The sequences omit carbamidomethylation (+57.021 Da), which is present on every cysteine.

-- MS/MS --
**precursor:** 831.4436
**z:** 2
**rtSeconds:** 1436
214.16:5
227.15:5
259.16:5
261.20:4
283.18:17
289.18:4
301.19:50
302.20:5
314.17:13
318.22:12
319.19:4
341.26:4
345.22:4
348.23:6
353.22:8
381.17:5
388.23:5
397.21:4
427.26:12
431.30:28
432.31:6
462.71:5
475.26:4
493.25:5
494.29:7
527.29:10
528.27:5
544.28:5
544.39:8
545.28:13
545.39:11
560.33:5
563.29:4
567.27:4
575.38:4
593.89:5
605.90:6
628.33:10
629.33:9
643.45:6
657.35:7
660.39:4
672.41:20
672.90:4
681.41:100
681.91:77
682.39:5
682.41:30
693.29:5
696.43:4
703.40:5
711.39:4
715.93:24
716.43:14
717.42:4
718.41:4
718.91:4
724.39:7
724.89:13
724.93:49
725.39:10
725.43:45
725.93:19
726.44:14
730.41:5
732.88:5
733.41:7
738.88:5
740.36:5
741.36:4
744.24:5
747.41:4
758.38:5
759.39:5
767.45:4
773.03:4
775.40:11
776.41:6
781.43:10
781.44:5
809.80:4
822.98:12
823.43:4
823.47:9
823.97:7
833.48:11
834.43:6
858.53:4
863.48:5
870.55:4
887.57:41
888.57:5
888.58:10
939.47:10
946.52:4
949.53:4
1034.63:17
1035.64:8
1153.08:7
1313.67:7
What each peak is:
261.20 y2
318.22 y3
431.30 y4
544.39 y5
643.45 y6
887.57 y8
1034.63 y9
681.41 y12²⁺
724.93 y13²⁺
214.16 b2
301.19 b3
527.29 b5
628.33 b6
775.40 b7
870.55 y8-NH3
672.41 y12-H2O²⁺
715.93 y13-H2O²⁺
283.18 b3-H2O
381.17 b4-NH3
758.38 b7-NH3
747.41 a7
432.31 y4 isotope
528.27 b5 isotope
776.41 b7 isotope
888.57 y8 isotope
1035.64 y9 isotope
Call: VNSPETFPFVILGNK (firm)
Intensity explained: 43%
Protein: Ypt/Rab-type GTPase YPT7 (YPT7, P32939)
Location: 113-127
Observed mass: 1660.873 Da
Termini: one end was not made by the enzyme
Residues whose order the peaks leave open: V1-N2, P4-E5, P8-F9, N14-K15

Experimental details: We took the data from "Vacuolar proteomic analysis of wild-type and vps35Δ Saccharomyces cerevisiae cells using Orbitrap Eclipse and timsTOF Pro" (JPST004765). The biological material was derived from Saccharomyces cerevisiae. Conditions of this sample: strain: BY4741; material: isolated vacuoles; genotype: vps35 deletion; time: stationary phase. Digestion enzyme: trypsin. Low-resolution MS/MS; allow 0.5 m/z on fragment masses.